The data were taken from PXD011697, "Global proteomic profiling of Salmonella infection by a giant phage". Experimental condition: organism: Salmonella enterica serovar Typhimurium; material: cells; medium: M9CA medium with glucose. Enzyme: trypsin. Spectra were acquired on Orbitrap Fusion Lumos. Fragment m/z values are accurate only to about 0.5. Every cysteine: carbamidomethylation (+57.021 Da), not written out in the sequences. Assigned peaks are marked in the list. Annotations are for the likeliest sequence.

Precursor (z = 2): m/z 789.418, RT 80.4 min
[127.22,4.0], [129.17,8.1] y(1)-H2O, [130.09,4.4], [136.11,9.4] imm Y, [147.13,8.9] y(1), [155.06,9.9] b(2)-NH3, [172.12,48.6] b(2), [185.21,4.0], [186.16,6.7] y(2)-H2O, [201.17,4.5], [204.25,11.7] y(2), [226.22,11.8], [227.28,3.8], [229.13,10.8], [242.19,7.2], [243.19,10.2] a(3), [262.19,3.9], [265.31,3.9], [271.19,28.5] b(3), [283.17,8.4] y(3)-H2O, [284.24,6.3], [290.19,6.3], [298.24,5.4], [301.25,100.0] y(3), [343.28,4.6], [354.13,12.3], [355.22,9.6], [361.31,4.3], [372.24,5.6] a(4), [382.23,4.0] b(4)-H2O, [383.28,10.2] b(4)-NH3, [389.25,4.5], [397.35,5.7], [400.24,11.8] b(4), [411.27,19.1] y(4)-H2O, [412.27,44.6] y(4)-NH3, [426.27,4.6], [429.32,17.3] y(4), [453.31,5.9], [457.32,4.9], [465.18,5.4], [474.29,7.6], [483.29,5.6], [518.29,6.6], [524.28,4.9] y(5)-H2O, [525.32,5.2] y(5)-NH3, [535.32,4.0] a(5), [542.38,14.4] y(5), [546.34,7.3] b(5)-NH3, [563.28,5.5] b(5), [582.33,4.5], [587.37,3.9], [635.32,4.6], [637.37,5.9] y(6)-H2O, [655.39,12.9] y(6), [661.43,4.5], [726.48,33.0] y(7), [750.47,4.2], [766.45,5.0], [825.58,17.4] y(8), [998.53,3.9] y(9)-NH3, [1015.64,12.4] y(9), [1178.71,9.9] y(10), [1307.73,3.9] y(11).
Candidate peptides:
#1 GNVEYW(kyn)VALIQPGK (90%)
PTMs: oxidation to kynurenine on W6; Molecular formula: C73H112N18O21; Theoretical neutral mass: 1576.8249 Da; Share of listed intensity explained: 73%; Measured neutral mass: 1576.821 Da